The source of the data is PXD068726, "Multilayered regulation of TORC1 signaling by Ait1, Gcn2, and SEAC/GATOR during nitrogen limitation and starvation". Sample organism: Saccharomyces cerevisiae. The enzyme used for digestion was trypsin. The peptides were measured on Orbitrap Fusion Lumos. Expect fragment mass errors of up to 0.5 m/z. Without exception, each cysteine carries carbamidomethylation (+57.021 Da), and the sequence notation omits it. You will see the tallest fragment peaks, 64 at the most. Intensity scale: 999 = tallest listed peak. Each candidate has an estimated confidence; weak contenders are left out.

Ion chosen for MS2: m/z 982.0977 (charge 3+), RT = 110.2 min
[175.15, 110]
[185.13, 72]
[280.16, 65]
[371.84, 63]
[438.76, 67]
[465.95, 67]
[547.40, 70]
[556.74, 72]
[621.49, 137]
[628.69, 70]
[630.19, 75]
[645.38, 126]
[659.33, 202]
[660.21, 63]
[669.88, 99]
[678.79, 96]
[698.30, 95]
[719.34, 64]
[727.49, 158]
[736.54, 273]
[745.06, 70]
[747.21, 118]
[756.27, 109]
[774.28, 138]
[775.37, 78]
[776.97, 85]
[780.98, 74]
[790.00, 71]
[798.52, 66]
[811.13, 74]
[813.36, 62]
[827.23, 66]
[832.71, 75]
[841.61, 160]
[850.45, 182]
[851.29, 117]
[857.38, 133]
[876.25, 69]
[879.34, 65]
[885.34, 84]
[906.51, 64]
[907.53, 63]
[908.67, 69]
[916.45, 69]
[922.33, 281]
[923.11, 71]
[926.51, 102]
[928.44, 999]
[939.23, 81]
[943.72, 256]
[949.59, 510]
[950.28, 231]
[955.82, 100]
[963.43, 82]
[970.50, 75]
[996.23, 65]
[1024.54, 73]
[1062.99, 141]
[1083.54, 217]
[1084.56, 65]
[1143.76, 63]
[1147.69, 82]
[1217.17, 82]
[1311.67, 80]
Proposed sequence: EREEDDRLS[Phospho]EDDLDLLM[Oxidation]ENAGVER
Conf.: confident
Modifications: phosphorylation on S9 and oxidation on M17
Elemental formula: C114H187N34O53PS
Calculated monoisotopic mass: 2943.2441 Da
Mass error: +9.2 ppm
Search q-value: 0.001
Protein match: Transcription elongation factor SPT6 (SPT6, P23615)
Protein's organism: Saccharomyces cerevisiae
Labelled peaks:
175.15  y1
465.95  b7^2
556.74  b9-H3PO4^2
621.49  b10-H3PO4^2
645.38  y6
659.33  b5
660.21  b5+i
678.79  b11-H3PO4^2
736.54  b12-H3PO4^2
756.27  b6-H2O
774.28  b6
775.37  b6+i
850.45  b14-H3PO4^2
939.23  y23^3
949.59  precursor-H3PO4^3
955.82  b15^2
963.43  b16-H3PO4^2
1143.76  y19^2
1147.69  y10